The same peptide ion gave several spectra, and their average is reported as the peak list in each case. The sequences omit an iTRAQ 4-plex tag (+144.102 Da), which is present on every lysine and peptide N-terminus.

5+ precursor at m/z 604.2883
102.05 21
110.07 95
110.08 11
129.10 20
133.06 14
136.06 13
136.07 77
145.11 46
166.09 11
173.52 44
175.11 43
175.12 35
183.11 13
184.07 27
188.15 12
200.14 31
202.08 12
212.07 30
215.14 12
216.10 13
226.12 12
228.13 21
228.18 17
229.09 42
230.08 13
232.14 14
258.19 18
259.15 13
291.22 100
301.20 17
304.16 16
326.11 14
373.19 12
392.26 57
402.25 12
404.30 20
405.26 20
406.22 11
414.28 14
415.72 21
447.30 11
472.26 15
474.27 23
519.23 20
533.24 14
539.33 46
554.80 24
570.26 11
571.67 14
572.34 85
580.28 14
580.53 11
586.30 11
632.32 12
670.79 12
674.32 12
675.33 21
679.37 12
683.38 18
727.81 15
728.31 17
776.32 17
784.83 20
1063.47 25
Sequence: ENMLNNDHNNNNINNNNNNLFTK - 90%
Chemical formula: C117[13C]6H193N41[15N]2O44S
Calculated mass: 3016.4049 Da
Share of listed intensity explained: 33%
Bonds covered: 9 of 22
Order not fixed by the main ion series: E1-M3, N5-N10, I13-N15, N16-L20
Fragment ions:
mz,ion
102.05,immonium E
110.07,immonium H
145.11,whole tag
291.22,y1
392.26,y2
519.23,b3
539.33,y3
554.80,y8++
632.32,b4
670.79,b10++
727.81,b11++
728.31,b11++ iso1
776.32,b12-NH3++
784.83,b12++

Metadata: In terms of species, the sample is from Plasmodium falciparum. Fragmentation was carried out by HCD.